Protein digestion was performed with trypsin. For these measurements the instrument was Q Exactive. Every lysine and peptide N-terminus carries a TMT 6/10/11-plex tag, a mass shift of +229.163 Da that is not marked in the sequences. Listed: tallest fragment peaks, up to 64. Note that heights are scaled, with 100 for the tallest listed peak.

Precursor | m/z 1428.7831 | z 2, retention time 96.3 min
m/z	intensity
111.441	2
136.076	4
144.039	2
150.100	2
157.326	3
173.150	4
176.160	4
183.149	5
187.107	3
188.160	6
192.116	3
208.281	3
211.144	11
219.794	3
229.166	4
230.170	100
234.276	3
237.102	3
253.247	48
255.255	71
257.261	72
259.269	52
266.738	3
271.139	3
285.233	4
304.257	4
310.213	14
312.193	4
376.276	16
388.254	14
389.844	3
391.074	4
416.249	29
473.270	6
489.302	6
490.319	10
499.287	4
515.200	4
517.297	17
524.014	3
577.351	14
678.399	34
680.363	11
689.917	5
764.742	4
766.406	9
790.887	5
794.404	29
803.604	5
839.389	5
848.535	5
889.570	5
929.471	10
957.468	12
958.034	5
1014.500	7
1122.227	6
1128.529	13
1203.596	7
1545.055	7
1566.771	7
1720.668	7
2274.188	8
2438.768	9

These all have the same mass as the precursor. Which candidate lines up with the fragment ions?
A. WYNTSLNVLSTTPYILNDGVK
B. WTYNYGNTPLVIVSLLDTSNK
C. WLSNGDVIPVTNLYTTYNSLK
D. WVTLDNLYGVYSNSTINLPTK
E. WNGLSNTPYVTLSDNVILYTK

Pick B, WTYNYGNTPLVIVSLLDTSNK.

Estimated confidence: 0.99
Fragment ions: 136.076 imm(Y) | 230.170 tag ion | 310.213 internal PLV | 312.193 internal TPL | 376.276 y1 | 388.254 a1 | 416.249 b1 | 489.302 a2 | 490.319 y2 | 499.287 b2-18 | 517.297 b2 | 577.351 y3 | 678.399 y4 | 680.363 b3 | 766.406 a4 | 794.404 b4 | 929.471 a5 | 957.468 b5 | 1128.529 b7